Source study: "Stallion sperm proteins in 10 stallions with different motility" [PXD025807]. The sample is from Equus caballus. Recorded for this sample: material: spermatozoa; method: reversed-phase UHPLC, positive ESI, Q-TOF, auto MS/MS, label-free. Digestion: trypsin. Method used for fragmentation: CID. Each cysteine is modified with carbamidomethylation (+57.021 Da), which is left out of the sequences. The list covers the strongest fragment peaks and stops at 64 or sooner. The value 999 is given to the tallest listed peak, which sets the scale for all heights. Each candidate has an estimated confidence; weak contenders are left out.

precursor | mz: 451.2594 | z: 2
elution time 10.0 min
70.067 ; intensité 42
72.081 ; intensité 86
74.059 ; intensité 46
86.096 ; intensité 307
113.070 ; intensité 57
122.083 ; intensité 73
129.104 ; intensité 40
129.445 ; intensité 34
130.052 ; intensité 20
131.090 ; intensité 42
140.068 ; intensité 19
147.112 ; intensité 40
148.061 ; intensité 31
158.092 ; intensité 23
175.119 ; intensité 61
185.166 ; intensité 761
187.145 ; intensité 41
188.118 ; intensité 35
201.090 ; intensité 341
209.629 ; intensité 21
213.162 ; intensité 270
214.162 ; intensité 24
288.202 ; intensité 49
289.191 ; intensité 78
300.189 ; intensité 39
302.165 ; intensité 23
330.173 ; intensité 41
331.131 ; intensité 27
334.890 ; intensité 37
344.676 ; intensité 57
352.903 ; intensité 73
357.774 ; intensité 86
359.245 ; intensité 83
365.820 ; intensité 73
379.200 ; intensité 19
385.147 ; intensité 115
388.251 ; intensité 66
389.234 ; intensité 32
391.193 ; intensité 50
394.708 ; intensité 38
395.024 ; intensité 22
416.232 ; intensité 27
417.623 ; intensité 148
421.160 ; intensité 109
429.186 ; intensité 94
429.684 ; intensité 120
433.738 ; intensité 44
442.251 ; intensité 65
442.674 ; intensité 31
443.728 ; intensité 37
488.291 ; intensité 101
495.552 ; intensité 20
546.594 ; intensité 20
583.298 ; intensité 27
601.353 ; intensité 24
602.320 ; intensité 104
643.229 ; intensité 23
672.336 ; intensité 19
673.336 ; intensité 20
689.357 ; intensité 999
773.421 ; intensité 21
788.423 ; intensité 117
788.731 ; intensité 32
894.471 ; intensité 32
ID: LVSNEALR, probability 99%
PTMs: none | Monoisotopic mass: 900.5029 Da | Matched intensity: 55% | Backbone bonds with an ion: 7 of 7 | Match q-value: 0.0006 | Measured neutral mass: 900.504 Da | Residues the ladder does not order: none
Peak labels:
y1 175.119
y2 288.202
y3 359.245
y4 488.291
y5 602.320
y6 689.357
y7 788.423
b2 213.162
b3 300.189
y1-NH3 158.092
y6-NH3 672.336
a2 185.166
precursor-H2O++ 442.251
immonium V 72.081
immonium L/I 86.096